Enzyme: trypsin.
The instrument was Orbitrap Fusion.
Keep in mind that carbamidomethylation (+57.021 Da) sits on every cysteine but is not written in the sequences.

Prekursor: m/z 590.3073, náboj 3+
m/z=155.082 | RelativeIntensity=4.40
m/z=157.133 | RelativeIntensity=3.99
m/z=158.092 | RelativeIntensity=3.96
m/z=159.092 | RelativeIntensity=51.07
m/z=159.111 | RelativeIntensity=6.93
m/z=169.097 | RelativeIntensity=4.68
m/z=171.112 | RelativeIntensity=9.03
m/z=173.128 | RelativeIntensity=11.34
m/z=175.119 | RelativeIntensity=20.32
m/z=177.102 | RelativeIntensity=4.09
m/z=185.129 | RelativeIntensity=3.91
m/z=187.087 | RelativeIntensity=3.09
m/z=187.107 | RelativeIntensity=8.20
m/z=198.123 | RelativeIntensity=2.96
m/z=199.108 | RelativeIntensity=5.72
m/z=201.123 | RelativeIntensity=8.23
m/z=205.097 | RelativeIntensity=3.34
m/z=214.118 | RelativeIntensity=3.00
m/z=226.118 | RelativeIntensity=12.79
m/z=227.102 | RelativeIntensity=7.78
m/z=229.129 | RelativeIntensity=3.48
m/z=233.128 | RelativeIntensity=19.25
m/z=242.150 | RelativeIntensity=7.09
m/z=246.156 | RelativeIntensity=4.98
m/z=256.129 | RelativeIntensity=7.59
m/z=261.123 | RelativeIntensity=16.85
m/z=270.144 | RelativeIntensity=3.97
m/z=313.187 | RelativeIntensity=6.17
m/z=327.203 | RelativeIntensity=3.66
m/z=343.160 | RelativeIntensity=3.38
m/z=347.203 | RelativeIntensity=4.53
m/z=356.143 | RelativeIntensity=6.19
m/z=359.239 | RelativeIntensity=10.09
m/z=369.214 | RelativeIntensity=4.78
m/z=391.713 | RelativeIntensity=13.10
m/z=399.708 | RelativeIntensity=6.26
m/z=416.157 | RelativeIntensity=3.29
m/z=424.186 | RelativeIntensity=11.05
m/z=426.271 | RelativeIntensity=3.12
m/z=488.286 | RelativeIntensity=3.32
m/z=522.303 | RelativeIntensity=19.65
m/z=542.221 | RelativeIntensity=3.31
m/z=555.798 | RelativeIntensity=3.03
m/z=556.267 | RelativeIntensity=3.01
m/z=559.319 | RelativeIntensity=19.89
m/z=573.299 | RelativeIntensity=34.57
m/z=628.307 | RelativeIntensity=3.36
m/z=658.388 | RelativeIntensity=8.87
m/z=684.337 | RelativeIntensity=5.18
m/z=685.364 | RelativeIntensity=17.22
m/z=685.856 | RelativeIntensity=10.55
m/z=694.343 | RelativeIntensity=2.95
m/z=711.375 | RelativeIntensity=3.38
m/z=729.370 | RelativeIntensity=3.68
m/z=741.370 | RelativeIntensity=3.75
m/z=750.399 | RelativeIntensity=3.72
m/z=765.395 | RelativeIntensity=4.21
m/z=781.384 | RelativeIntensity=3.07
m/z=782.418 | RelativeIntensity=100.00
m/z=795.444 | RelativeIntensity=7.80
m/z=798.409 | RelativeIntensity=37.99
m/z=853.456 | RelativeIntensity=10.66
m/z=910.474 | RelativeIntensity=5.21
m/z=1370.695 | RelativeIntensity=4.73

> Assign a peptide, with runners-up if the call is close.
VAAAILDWMPQPETAR
Confidence: firm

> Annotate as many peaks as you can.
| m/z | ion |
|---|---|
| 158.092 | y1-NH3 |
| 159.092 | imm W |
| 171.112 | b2 |
| 175.119 | y1 |
| 214.118 | internal-AAA |
| 229.129 | y2-NH3 |
| 242.150 | b3 |
| 246.156 | y2 |
| 313.187 | b4 |
| 327.203 | internal-AAAI |
| 347.203 | y3 |
| 399.708 | y7 2+ |
| 426.271 | b5 |
| 556.267 | y5-NH3 |
| 573.299 | y5 |
| 684.337 | y6-NH3 |
| 781.384 | y7-NH3 |
| 798.409 | y7 |
Probably co-isolated: FGPEEWLKPYTVDHVAELAR/4 at m/z 590.05, with b2 205.097, y3 359.239, y4 488.286, y5 559.319, y6 658.388, y7 795.444, y8 910.474